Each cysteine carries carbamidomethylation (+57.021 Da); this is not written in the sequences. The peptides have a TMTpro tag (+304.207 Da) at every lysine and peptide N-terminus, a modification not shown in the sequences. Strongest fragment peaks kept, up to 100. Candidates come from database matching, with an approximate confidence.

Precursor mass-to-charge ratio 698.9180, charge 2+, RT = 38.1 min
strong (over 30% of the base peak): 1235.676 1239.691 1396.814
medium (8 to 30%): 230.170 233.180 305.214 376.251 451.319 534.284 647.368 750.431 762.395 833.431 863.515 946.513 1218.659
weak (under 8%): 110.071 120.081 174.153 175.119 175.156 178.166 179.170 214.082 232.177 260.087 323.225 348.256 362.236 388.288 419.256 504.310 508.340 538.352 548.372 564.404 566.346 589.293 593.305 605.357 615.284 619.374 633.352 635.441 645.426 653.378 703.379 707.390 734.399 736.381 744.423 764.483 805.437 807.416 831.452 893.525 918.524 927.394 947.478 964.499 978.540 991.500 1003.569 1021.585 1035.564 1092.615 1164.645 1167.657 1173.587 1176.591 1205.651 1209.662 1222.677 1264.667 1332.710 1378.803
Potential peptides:
1. AQEEALK, probability 99%
PTMs: only the fixed ones | Elemental formula: C49[13C]14H107N11[15N]4O19 | Precursor error: -0.3 ppm | Bond coverage: 6 of 6 | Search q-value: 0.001 | Protein's organism: Rattus norvegicus | Order not fixed by the main ion series: none
Identified fragments: 305.214 [whole tag], 348.256 [a1], 376.251 [b1], 451.319 [y1], 504.310 [b2], 564.404 [y2], 605.357 [a3], 633.352 [b3], 635.441 [y3], 734.399 [a4], 762.395 [b4], 764.483 [y4], 805.437 [a5], 833.431 [b5], 893.525 [y5], 918.524 [a6], 946.513 [b6], 1003.569 [y6-H2O], 1021.585 [y6]
Likely interfering peptide: GGDLPSDK (2+), giving 419.256 [b2], 534.284 [b3], 566.346 [y2], 647.368 [b4], 653.378 [y3], 744.423 [b5], 750.431 [y4], 831.452 [b6], 863.515 [y5], 978.540 [y6], 1035.564 [y7]

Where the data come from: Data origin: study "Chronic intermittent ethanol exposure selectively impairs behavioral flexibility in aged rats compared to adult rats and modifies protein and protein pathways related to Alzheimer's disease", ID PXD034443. Sample: Rattus norvegicus. Experimental condition: material: hippocampus; time: aged (70 weeks old at start); tmt mix: ethanol gavage and water gavage rats; fraction: 19. Proteolytic enzyme: trypsin. Instrument: Q Exactive HF.